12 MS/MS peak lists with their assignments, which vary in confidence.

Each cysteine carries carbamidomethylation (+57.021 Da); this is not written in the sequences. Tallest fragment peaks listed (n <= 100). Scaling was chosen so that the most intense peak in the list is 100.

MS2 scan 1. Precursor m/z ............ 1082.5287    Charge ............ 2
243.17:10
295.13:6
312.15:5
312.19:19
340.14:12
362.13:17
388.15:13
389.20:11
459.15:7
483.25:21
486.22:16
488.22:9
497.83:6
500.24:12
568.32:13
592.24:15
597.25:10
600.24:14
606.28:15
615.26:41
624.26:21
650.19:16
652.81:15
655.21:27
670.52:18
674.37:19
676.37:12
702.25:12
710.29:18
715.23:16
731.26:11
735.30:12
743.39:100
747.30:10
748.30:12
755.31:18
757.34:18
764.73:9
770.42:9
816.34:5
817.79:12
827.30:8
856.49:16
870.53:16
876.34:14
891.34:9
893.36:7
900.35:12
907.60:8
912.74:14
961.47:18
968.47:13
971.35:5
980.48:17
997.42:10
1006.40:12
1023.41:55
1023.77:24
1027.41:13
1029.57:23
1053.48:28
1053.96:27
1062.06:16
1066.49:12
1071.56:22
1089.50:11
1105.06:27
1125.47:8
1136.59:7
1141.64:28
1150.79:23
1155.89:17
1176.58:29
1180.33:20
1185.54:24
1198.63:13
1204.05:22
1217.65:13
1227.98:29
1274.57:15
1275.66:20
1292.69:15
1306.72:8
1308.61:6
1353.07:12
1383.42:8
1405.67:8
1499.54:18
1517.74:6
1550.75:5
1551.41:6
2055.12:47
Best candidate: DLQEEMNYITAIIEEQPK
Posterior probability: 0.90
Order not shown by the fragments: D1-L2, Q3-E4, M6-Y8, I9-I12, I13-K18
Labelled peaks:
b3-NH3 340.14
y4-H2O 483.25
b4 486.22
internal LQEE 500.24
b5-H2O 597.25
b5 615.26
y6 743.39
y16++ 968.47
b8-NH3 1006.40
b8 1023.41
y10 1141.64
b13-NH3 1517.74

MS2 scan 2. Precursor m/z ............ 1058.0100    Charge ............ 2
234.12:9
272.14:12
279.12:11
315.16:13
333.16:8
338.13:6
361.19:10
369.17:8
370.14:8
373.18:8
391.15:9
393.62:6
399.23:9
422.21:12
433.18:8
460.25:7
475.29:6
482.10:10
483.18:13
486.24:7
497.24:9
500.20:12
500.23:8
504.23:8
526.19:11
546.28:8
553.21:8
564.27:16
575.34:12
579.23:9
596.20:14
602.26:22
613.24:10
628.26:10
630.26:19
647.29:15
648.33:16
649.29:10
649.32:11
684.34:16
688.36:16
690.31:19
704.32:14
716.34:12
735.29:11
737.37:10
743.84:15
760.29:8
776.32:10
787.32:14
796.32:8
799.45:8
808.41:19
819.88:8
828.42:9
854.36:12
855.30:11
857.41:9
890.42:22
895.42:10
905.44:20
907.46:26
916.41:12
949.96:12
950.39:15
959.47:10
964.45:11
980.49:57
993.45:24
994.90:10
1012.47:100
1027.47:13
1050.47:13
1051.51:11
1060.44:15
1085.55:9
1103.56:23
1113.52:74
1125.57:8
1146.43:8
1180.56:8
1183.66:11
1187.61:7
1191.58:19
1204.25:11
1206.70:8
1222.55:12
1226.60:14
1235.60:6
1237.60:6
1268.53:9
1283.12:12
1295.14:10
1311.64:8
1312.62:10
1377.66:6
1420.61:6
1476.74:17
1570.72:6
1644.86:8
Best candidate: AQADNFEILTPGSSYWTSK
Posterior probability: 0.90
Order not shown by the fragments: A1-N5, F6-E7, P11-S14, Y15-K19
Labelled peaks:
b5-NH3 483.18
b5 500.20
b6-NH3 630.26
y5 684.34
b7 776.32
y14++ 808.41
y9 1012.47
y10 1113.52
y11 1226.60

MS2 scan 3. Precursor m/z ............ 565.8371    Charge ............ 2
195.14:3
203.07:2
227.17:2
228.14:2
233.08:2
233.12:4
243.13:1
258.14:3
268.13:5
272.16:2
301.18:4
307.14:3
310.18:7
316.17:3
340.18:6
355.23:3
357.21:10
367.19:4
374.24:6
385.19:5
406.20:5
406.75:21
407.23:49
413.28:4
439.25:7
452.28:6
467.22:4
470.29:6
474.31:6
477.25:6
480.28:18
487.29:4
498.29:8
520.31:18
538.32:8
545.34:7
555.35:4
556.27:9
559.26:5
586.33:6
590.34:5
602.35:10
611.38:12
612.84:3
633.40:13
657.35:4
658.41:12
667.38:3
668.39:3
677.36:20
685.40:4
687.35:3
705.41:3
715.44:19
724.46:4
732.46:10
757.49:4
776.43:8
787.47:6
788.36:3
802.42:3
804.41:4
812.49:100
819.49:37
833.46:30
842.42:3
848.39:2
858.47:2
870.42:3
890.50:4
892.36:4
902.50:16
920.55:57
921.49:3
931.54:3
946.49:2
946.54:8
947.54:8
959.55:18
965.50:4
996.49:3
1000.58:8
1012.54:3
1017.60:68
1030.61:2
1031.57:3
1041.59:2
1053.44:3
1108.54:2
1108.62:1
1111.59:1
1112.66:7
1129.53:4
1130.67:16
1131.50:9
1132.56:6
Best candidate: LPTSVLLPYK
Posterior probability: 0.90
Order not shown by the fragments: Y9-K10
Labelled peaks:
y2 310.18
y3 407.23
internal SVLL 413.28
a5 470.29
b5-H2O 480.28
internal LLPY 487.29
b5 498.29
y4 520.31
b6 611.38
y5 633.40
y6-NH3 715.44
b7 724.46
y6 732.46
y7 819.49
y8 920.55
y9-NH3 1000.58
y9 1017.60
parent 1130.67

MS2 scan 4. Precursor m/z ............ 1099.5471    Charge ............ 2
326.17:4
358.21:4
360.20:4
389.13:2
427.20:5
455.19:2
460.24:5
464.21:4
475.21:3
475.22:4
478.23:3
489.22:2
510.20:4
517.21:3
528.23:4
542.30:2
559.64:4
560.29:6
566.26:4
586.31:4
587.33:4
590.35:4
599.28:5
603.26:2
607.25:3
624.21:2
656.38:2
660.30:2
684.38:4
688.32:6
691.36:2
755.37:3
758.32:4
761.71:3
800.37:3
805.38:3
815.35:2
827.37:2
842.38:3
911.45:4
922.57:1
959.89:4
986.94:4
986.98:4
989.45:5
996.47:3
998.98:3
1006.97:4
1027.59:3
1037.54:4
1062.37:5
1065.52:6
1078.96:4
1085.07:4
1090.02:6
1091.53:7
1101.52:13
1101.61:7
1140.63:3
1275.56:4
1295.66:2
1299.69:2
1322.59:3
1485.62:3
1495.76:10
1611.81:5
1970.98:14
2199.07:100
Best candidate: DIPYVDPSGNNLGTAVTTAHR
Posterior probability: 0.90
Order not shown by the fragments: D1-P3, Y4-D6, S8-N10, N11-A15, V16-R21
Labelled peaks:
b3 326.17
y6 684.38
b7 800.37
y11 1140.63
y15 1495.76

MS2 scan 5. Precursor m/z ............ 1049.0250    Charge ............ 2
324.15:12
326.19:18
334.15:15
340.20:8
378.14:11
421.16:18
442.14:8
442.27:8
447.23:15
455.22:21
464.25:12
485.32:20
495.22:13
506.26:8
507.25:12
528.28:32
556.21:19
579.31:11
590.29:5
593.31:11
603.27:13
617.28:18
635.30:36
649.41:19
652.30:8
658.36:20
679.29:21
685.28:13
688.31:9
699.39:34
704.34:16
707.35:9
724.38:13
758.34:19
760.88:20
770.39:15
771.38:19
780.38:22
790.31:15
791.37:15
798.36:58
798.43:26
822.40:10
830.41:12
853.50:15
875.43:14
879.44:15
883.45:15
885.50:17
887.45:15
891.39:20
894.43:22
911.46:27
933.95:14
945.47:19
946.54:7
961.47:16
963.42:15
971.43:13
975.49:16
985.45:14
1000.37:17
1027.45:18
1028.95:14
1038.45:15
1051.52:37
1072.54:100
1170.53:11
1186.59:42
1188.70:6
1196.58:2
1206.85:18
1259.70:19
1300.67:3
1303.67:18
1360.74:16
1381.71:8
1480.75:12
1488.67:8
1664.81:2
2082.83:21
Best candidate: LGSFETYINPPVWEGYPK
Posterior probability: 0.90
Order not shown by the fragments: L1-T6, P11-E14, G15-K18
Labelled peaks:
y4-NH3 447.23
y4 464.25
b6-H2O 617.28
b6 635.30
b7 798.36
a8 883.45
b8 911.46
y8 975.49
y9 1072.54
y10 1186.59
b12-H2O 1300.67

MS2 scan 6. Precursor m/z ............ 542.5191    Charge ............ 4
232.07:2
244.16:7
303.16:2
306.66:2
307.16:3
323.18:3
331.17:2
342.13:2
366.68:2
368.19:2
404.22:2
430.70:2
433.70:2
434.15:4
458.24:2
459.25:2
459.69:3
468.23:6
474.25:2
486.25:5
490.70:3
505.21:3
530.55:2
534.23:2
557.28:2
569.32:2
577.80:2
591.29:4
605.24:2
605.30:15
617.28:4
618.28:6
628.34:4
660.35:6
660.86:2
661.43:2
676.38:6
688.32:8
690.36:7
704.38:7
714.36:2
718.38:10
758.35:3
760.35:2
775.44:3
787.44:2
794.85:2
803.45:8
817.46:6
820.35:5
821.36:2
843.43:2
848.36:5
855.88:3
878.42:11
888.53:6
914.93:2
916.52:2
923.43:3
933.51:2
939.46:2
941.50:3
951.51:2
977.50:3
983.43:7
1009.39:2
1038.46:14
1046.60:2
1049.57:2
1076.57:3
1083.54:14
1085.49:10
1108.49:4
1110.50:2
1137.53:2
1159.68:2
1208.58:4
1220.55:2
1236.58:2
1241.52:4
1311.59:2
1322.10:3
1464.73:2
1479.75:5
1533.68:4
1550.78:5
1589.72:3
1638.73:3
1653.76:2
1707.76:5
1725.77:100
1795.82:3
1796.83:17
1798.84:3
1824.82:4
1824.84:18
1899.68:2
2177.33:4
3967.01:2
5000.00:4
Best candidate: HGKYMACCLLYRGDVVPK
Posterior probability: 0.99
Order not shown by the fragments: H1-K3, Y11-D14, P17-K18
Labelled peaks:
y2 244.16
b3 323.18
internal CCL 434.15
b4-H2O 468.23
b4 486.25
b5 617.28
b6 688.32
b7 848.36
y8 933.51
y9 1046.60
y10 1159.68
y12 1479.75
y13 1550.78
b14-H2O 1707.76
b14 1725.77
a15 1796.83
b15 1824.84

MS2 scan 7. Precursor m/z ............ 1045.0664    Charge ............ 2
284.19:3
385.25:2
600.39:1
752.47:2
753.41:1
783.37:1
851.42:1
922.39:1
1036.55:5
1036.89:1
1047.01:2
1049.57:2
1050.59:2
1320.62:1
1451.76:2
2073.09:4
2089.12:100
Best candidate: AVLLLQNQCPSITEHIPR
Posterior probability: 0.60
Other candidates: none of these - 0.40
Labelled peaks:
b3 284.19
y3 385.25
b7 752.47
parent-NH3++ 1036.55
y9 1049.57
y11-NH3 1320.62
parent 2089.12

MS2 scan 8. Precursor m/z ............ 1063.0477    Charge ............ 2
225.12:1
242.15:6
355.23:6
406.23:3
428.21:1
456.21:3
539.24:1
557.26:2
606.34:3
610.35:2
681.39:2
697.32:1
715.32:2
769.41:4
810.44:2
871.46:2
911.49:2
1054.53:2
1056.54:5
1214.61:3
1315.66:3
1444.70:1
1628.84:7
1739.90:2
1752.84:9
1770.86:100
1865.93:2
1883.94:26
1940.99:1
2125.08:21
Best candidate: LQIPGTAETGTWTYSITGTK
Posterior probability: 0.99
Order not shown by the fragments: L1-Q2, P4-T6, G10-T11, W12-T13, S15-I16, T17-K20
Labelled peaks:
b2-NH3 225.12
b2 242.15
b3 355.23
y4 406.23
internal PGTAE 456.21
internal PGTAET 557.26
y6 606.34
b6 610.35
b7 681.39
y7 769.41
b8 810.44
b9 911.49
parent-NH3++ 1054.53
y9 1056.54
y11 1214.61
y12 1315.66
y13 1444.70
y17-H2O 1752.84
y17 1770.86
y18-H2O 1865.93
y18 1883.94
parent 2125.08

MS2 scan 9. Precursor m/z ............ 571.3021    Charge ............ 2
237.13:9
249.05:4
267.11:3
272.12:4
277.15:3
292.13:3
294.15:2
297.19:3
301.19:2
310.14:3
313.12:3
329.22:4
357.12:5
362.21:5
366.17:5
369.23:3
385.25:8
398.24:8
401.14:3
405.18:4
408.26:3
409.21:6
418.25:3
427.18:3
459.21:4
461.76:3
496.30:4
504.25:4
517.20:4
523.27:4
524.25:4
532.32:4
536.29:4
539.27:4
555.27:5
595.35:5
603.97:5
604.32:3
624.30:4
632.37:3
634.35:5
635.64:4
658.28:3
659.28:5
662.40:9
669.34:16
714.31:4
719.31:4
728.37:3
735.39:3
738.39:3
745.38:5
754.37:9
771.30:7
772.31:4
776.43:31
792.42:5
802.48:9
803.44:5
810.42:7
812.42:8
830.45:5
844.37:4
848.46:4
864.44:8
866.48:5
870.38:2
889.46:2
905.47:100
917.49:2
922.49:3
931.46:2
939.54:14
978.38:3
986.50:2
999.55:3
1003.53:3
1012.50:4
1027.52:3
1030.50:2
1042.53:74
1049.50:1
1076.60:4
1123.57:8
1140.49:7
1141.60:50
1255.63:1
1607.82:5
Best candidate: VHEDYLPIR
Posterior probability: 0.90
Order not shown by the fragments: D4-L6, P7-R9
Labelled peaks:
b2 237.13
b3 366.17
y3 385.25
y6 776.43
y7 905.47
y8 1042.53
parent 1141.60

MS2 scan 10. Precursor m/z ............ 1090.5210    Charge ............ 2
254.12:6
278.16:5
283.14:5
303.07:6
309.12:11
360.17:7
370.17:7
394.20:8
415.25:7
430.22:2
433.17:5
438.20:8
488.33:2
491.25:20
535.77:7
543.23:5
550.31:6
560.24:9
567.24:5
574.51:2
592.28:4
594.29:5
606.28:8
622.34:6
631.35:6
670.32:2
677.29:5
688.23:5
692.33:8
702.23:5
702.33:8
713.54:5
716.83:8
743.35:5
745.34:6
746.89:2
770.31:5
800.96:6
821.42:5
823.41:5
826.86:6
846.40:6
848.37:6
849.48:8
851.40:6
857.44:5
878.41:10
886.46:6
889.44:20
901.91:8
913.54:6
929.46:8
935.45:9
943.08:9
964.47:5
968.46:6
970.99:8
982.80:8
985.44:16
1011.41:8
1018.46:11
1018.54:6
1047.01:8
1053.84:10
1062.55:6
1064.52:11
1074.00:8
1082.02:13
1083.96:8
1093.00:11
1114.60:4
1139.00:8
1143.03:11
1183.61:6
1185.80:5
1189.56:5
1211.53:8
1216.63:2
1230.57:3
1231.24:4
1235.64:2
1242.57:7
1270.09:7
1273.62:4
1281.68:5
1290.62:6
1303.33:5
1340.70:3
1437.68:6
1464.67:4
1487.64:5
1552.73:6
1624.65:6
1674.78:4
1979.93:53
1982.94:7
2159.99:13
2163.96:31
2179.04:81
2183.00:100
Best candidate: LSPGGAEMFQVQDMVVSQEK
Posterior probability: 0.90
Order not shown by the fragments: L1-S2, P3-M8, V11-Q12, D13-V16, S17-K20
Labelled peaks:
b5-H2O 394.20
y4 491.25
b7-H2O 594.29
b8 743.35
y8 935.45
b10 1018.46
parent-NH3++ 1082.02
y11-NH3 1273.62
y11 1290.62
y12 1437.68
y18 1979.93

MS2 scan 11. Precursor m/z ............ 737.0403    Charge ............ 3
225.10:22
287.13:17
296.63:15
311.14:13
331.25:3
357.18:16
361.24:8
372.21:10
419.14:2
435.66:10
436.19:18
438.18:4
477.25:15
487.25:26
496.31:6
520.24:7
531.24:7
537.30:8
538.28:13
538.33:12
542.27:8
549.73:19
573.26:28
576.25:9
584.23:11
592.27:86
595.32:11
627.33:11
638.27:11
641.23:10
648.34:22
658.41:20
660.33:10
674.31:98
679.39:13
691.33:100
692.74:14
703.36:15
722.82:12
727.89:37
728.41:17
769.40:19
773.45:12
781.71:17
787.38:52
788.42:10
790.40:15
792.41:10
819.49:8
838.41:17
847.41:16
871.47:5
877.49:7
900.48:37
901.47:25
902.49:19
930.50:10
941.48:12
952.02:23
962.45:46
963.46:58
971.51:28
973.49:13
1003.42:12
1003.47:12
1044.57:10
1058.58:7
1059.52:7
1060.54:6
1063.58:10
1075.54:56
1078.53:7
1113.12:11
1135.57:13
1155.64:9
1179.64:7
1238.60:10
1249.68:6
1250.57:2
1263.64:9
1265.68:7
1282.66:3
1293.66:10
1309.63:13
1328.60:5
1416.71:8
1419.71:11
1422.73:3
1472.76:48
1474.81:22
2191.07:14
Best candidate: RCAGFVVGDLYALLTHTCR
Posterior probability: 0.99
Order not shown by the fragments: R1-F5, T17-R19
Labelled peaks:
y4++ 287.13
y3 436.19
y8-H2O++ 477.25
b10++ 538.28
y4 573.26
b5 592.27
y5 674.31
b6 691.33
b13-NH3++ 703.36
y6 787.38
b7 790.40
b8 847.41
y7 900.48
b9 962.45
y8 971.51
b10 1075.54
b11 1238.60
b12 1309.63
y12 1419.71
b13 1422.73

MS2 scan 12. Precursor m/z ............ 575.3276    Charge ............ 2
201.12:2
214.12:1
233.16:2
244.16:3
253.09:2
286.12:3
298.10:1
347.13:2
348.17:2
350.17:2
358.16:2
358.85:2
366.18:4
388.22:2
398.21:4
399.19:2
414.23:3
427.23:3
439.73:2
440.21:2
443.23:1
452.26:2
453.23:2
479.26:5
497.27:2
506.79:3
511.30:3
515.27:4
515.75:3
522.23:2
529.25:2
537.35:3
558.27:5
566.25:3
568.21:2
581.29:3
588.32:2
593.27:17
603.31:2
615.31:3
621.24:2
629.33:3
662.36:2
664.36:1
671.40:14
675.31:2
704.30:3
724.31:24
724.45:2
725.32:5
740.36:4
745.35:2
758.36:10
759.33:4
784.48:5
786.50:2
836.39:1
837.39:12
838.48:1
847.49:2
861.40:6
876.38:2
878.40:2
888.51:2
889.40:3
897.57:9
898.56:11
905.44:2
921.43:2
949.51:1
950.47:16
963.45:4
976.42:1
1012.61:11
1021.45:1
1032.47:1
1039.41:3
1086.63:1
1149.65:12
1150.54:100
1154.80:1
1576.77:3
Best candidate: HDIIHLFVR
Posterior probability: 0.90
Order not shown by the fragments: H5-R9
Labelled peaks:
b3-H2O 348.17
b3 366.18
b4 479.26
y8++ 506.79
y5 671.40
y6 784.48
y7 897.57
y8 1012.61
parent 1149.65

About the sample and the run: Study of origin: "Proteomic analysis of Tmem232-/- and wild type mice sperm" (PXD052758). The sample comes from Mus musculus. Proteins were digested with trypsin. Data acquired on timsTOF Pro. Fragments with a clear isotope pattern were recalculated as singly charged ions.